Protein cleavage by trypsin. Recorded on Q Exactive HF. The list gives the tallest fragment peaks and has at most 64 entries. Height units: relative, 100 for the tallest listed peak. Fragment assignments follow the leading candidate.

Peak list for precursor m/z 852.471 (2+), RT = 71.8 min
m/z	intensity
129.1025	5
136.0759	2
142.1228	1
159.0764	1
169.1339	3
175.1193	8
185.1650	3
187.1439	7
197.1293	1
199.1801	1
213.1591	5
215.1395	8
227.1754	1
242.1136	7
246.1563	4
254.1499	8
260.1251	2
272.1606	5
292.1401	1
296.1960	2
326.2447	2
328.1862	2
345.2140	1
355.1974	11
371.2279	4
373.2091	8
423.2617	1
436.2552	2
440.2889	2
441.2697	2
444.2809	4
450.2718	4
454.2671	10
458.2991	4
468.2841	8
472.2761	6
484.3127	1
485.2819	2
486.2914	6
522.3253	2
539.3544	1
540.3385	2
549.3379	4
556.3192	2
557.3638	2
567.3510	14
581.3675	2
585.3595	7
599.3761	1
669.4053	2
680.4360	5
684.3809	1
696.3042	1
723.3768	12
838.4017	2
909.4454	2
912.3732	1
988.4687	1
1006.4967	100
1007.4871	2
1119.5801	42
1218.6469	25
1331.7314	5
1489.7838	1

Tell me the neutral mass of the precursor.
It comes to 1702.927 Da, via (m/z − 1.00728) × 2.

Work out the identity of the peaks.
  175.1193 y1
  246.1563 y2
  723.3768 y7
  838.4017 y8
  909.4454 y9
  1006.4967 y10
  1119.5801 y11
  1218.6469 y12
  1331.7314 y13
  215.1395 b2
  272.1606 b3
  373.2091 b4
  486.2914 b5
  585.3595 b6
  197.1293 b2-H2O
  254.1499 b3-H2O
  355.1974 b4-H2O
  468.2841 b5-H2O
  567.3510 b6-H2O
  680.4360 b7-H2O
  187.1439 a2
  345.2140 a4
  458.2991 a5
  557.3638 a6
  159.0764 int TG
  185.1650 int LV-CO
  213.1591 int LV
  242.1136 int TGT-H2O
  260.1251 int TGT
  326.2447 int LVL
  371.2279 int GTLV
  136.0759 imm(Y)

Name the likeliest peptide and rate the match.
  LTGTLVLPADTAYAAAR, 99%

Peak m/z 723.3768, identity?
Peak m/z 723.3768 -> y7: the last 7 residues (TAYAAAR), charge 1+.

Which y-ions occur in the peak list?
y1, y2, y7, y8, y9, y10, y11, y12 and y13.

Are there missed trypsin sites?
There are none.

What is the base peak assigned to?
You are looking at y10 at m/z 1006.4967, which corresponds to the last 10 residues (PADTAYAAAR), charge 1+.